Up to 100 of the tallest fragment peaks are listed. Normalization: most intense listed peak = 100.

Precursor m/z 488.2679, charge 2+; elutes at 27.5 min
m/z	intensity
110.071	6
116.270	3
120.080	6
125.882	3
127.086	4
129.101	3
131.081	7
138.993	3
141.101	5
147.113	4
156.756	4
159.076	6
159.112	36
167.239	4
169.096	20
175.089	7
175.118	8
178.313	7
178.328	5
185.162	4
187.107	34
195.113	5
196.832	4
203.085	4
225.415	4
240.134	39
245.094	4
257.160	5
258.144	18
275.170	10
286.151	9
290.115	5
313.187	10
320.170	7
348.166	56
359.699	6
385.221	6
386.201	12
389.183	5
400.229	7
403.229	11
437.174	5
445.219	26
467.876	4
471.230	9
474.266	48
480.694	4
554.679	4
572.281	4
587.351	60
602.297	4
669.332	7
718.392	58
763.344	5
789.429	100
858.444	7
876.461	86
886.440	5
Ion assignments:
| m/z | ion |
|---|---|
| 129.101 | y1-H2O |
| 131.081 | SA-CO internal |
| 147.113 | y1 |
| 159.076 | SA internal |
| 159.112 | a2 |
| 169.096 | b2-H2O |
| 175.089 | AM-CO internal |
| 187.107 | b2 |
| 203.085 | AM internal |
| 240.134 | b3-H2O |
| 257.160 | y2-H2O |
| 258.144 | b3 |
| 275.170 | y2 |
| 290.115 | SAM internal |
| 313.187 | LAQ internal |
| 359.699 | y6²⁺ |
| 385.221 | y3-H2O |
| 386.201 | y3-NH3 |
| 389.183 | b4 |
| 403.229 | y3 |
| 474.266 | y4 |
| 587.351 | y5 |
| 718.392 | y6 |
| 789.429 | y7 |
| 858.444 | y8-H2O |
| 876.461 | y8 |
Match: VSAMLAQQK
Reliability: very high, 99%
Calculated monoisotopic mass: 974.5219 Da
Precursor mass error: -0.7 ppm
Observed mass: 974.521 Da

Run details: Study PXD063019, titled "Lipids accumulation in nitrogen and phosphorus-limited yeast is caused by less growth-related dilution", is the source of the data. Organisms in this study: Yarrowia lipolytica and Rhodotorula toruloides. The sample: strain: IFO0880; material: cells; method: label-free data-dependent acquisition, Orbitrap Fusion Lumos. Proteolysis: trypsin. Fragmentation was done with HCD.